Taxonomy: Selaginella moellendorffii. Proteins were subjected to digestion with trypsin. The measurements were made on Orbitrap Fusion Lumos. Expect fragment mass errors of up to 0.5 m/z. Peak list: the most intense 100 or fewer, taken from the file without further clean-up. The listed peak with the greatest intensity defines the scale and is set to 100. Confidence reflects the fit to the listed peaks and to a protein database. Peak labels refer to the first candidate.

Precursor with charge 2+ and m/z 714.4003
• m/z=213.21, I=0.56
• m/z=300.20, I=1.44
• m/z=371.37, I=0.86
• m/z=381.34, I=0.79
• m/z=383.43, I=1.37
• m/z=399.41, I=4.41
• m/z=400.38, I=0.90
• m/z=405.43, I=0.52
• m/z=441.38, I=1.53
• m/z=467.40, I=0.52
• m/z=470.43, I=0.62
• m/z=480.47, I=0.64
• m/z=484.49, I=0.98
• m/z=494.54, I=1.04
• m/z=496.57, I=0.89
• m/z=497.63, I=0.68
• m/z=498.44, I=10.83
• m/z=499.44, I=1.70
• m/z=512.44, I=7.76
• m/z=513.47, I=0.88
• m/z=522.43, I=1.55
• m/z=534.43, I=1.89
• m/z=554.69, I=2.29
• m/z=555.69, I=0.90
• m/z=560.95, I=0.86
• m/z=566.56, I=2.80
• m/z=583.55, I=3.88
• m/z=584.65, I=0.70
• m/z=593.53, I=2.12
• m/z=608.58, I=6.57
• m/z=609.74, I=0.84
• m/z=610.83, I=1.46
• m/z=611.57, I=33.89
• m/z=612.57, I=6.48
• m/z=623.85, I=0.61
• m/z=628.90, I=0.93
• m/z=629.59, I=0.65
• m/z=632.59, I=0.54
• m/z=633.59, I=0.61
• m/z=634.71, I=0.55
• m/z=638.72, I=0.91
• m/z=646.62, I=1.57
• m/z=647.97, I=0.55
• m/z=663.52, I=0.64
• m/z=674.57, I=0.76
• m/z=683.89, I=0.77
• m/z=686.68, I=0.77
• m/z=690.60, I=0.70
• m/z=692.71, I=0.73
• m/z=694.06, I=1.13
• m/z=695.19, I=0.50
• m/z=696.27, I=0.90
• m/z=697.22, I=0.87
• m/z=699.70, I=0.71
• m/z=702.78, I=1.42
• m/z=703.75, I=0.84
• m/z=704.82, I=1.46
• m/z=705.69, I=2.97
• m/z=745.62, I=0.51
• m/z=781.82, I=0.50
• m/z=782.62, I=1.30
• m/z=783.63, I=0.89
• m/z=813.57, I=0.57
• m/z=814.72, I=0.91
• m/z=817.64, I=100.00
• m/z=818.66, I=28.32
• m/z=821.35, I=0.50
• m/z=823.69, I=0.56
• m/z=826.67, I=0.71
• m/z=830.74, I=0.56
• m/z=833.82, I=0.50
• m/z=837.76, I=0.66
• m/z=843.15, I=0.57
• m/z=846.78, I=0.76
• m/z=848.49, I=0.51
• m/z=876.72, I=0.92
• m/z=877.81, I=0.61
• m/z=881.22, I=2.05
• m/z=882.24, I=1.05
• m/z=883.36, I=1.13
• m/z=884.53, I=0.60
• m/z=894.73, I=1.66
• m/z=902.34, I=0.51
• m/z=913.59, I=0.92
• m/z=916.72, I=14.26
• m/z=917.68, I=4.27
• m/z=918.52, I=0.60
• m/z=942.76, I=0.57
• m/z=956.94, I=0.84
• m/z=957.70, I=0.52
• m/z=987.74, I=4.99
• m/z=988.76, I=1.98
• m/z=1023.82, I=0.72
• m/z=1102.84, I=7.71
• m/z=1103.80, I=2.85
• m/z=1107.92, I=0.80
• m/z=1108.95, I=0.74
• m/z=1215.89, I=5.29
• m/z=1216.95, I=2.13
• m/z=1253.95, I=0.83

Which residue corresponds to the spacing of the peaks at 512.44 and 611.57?
Gap of 99.13 observed, consistent with residue mass 99.07 for valine (V).

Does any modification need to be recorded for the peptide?
Negative.

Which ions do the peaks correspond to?
817.64: y7, 916.72: y8 +V, 987.74: y9 +A, 1102.84: y10 +D, 1215.89: y11 +I, 608.58: y11^2, 512.44: b5, 611.57: b6 +V, 593.53: b6-H2O, 583.55: a6, 705.69: precursor-H2O^2, 513.47: b5 iso1, 612.57: b6 iso1, 818.66: y7 iso1, 917.68: y8 iso1, 988.76: y9 iso1, 1103.80: y10 iso1, 1216.95: y11 iso1

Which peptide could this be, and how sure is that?
- LVIDAVPSVEMVR | 0.99

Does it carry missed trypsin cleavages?
It has none.

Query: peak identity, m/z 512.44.
m/z 512.44: b5, the first 5 residues (LVIDA), charge 1+.